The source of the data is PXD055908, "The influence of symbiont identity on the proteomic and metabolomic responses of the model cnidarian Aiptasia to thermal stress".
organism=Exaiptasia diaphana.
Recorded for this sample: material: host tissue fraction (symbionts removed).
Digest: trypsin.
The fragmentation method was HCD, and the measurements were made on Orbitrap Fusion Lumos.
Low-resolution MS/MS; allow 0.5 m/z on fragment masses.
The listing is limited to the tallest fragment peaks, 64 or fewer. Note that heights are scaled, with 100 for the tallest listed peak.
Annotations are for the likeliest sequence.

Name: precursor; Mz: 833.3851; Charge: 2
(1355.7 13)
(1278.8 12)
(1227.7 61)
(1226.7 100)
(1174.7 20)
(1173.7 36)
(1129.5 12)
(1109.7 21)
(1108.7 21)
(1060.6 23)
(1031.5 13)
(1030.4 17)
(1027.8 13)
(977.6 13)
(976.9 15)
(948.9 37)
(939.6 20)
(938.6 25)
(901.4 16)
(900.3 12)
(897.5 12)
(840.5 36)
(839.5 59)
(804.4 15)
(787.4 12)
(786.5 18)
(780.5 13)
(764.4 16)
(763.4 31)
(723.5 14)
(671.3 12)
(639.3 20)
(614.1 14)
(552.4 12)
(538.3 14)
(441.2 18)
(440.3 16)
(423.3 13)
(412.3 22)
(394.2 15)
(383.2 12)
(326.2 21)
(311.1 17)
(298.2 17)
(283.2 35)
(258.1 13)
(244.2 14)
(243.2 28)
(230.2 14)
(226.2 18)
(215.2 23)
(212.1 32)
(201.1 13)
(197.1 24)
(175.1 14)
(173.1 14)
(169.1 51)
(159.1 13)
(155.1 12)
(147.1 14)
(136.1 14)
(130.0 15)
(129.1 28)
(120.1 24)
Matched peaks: 120.1 [imm(F)], 129.1 [y1-H2O], 147.1 [y1], 212.1 [b3], 258.1 [y2-H2O], 283.2 [a4], 311.1 [b4], 412.3 [a5], 423.3 [y3], 440.3 [b5], 538.3 [y4], 614.1 [y10 2+], 639.3 [y5], 786.5 [y6], 787.4 [y6 M+1], 901.4 [y7], 1030.4 [y8], 1031.5 [y8 M+1], 1129.5 [y9], 1226.7 [y10], 1227.7 [y10 M+1], 1355.7 [y11]
Peptide candidates:
1. GGPVEPVEDFTDFEK, 0.99
PTMs: none
Elemental formula: C75H108N16O27
Calculated monoisotopic mass: 1664.7570 Da
Intensity explained: 38%
Cleavages seen: 11 of 14
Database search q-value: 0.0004
Neutral mass: 1664.756 Da
Stretches of unproven order: G1-P3, F13-E14